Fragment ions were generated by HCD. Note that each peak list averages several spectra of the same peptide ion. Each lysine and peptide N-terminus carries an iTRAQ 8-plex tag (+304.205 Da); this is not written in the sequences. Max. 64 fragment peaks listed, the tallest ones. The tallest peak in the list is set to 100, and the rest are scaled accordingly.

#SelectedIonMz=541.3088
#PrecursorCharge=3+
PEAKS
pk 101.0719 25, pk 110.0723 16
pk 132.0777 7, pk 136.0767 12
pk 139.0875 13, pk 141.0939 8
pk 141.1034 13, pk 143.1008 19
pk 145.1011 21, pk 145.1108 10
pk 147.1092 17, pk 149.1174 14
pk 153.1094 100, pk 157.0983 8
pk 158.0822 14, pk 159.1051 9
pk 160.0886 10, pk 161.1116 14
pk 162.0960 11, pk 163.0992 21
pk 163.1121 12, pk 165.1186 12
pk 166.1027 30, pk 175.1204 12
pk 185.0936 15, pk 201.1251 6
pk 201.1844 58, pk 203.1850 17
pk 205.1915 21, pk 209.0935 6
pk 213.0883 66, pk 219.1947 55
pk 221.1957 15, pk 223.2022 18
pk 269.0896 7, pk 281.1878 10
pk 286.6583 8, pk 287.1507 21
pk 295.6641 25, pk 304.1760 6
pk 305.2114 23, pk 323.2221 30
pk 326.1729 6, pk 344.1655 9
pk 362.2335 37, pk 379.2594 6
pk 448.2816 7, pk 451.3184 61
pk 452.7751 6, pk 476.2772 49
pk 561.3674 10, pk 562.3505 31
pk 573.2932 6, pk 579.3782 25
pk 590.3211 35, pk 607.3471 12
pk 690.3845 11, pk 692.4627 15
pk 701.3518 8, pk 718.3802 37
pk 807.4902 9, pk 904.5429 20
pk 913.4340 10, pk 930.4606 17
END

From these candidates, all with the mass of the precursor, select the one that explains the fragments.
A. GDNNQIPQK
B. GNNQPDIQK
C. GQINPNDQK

It is B, GNNQPDIQK. Per candidate, the matched b and y ions number 3 for A, 11 for B and 3 for C.

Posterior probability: 0.99
Fragment matches: y1 = 451.3184 | b2 = 476.2772 | b1 = 362.2335 | b4 = 718.3802 | b3 = 590.3211 | y2-NH3 = 562.3505 | Q immonium = 101.0719 | y2 = 579.3782 | tag ion = 305.2114 | y5 = 904.5429 | b6 = 930.4606 | y3 = 692.4627 | a4 = 690.3845 | b6-NH3 = 913.4340 | y2-H2O = 561.3674 | y4 = 807.4902 | b4-NH3 = 701.3518 | a2 = 448.2816 | y5++ = 452.7751 | internal PDI = 326.1729 | b3-NH3 = 573.2932